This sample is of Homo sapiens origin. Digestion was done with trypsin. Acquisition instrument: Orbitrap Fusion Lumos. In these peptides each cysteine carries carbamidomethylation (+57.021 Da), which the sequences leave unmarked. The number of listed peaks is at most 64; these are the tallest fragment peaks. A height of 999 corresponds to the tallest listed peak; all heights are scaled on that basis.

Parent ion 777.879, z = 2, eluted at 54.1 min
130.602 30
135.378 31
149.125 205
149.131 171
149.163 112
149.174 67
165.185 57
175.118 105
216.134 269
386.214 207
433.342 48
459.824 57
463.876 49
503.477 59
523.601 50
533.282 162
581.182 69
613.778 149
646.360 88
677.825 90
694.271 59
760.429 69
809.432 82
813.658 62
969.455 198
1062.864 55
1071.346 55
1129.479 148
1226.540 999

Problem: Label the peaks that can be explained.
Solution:
mz,ion
175.12,y(1) +R
386.21,y(4) +PGG
533.28,y(5) +F
646.36,y(6) +I
809.43,y(7) +Y
969.46,y(8) +C
1129.48,y(9) +C
1226.54,y(10) +P
613.78,y(10) 2+
677.83,y(11) 2+ +K
216.13,int(SK)
581.18,int(PCCY)
694.27,int(PCCYI)

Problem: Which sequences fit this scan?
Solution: LSKPCCYIFPGGR (confidence 0.99)